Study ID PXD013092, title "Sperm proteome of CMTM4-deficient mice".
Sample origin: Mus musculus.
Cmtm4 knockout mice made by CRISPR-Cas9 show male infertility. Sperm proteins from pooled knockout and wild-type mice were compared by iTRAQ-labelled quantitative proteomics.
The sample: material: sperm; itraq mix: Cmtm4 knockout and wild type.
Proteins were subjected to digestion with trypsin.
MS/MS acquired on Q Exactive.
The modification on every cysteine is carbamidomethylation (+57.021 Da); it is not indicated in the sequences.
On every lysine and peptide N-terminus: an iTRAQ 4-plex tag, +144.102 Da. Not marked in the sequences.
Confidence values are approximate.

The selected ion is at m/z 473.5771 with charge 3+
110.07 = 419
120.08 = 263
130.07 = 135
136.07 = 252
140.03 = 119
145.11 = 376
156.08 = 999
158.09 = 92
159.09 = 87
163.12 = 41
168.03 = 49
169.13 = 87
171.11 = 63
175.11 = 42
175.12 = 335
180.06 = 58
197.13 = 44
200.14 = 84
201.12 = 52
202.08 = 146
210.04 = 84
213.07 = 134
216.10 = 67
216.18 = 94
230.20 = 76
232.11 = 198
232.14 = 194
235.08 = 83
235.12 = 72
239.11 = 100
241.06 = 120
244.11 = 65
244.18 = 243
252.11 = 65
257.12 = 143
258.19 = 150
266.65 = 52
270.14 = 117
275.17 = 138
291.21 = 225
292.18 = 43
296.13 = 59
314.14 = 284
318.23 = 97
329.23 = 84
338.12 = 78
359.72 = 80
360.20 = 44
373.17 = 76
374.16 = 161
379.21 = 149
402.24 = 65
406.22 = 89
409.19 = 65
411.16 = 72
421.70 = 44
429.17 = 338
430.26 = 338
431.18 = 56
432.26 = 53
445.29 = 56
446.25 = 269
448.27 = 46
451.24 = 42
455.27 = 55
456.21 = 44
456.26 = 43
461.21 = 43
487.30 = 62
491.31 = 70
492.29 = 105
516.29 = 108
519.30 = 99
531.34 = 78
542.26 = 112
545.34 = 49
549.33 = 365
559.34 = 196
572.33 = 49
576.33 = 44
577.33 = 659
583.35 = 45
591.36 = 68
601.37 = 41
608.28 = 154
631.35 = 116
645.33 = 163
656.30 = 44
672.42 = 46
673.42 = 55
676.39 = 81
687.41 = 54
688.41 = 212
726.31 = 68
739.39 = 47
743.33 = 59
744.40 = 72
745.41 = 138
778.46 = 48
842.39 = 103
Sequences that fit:
- VWFVSNIDGTH: high, 99%
PTMs: only the fixed ones
Error: -1.2 ppm
Share of listed intensity explained: 43%
Cleavages seen: 10 of 10
Termini: one end was not made by the enzyme
Order taken from the database: none
Peak assignments:
m/z 110.07: imm H
m/z 120.08: imm F
m/z 145.11: intact tag
m/z 156.08: y1
m/z 159.09: imm W
m/z 202.08: int SN
m/z 216.18: a1
m/z 239.11: y2-H2O
m/z 244.18: b1
m/z 257.12: y2
m/z 296.13: y3-H2O
m/z 314.14: y3
m/z 411.16: y4-H2O
m/z 421.70: y8++
m/z 429.17: y4
m/z 430.26: b2
m/z 542.26: y5
m/z 549.33: a3
m/z 577.33: b3
m/z 656.30: y6
m/z 676.39: b4
m/z 726.31: y7-NH3
m/z 743.33: y7